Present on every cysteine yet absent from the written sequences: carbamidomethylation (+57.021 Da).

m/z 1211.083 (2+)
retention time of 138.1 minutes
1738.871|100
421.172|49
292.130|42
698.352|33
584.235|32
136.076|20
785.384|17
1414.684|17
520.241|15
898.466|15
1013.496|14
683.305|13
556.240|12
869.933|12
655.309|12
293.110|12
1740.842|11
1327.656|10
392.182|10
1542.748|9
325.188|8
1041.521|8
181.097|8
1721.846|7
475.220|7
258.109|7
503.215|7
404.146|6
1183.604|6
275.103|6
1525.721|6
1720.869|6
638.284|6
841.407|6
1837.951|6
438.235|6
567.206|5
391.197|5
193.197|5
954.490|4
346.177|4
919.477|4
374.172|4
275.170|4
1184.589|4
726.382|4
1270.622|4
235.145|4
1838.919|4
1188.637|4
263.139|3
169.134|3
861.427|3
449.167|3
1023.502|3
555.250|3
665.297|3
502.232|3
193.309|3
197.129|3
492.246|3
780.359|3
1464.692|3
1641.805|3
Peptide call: YQEYVPVQSGSGIDLSPYYQK
Probability correct: 99%
Modifications: none | Molecular formula: C111H161N25O36 | Intensity explained: 82% | Bonds covered: 16 of 20 | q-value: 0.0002 | From protein: ATP-dependent RNA helicase DHX29 (DHX29, A0A8V0YU49) | Organism: Gallus gallus | Neutral mass: 2420.151 Da | Residues the ladder does not order: Y1-Q2, G12-I13, P17-Y18, Q20-K21
Ions assigned: [(136.076, "Y immonium"), (169.134, "int(VP-CO)"), (197.129, "int(VP)"), (235.145, "int(YV-CO)"), (258.109, "int(QE)"), (263.139, "int(YV)"), (275.103, "b2-NH3"), (275.170, "y2"), (292.130, "b2"), (325.188, "int(PVQ)"), (374.172, "int(EYV-H2O)"), (392.182, "int(EYV)"), (404.146, "b3-NH3"), (421.172, "b3"), (438.235, "y3"), (520.241, "int(QEYV)"), (556.240, "a4"), (567.206, "b4-NH3"), (584.235, "b4"), (655.309, "a5"), (665.297, "b5-H2O"), (683.305, "b5"), (698.352, "y5"), (780.359, "b6"), (785.384, "y6"), (869.933, "y16++"), (898.466, "y7"), (919.477, "y17++"), (1013.496, "y8"), (1183.604, "y10"), (1270.622, "y11"), (1327.656, "y12"), (1414.684, "y13"), (1525.721, "y14-NH3"), (1542.748, "y14"), (1641.805, "y15"), (1720.869, "y16-H2O"), (1721.846, "y16-NH3"), (1738.871, "y16"), (1837.951, "y17")]

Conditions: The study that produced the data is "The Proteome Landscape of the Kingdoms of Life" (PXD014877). The sample: organism: Gallus gallus; fraction: high-pH fraction 7. The sample was digested using trypsin. Instrument and fragmentation method: Q Exactive, HCD.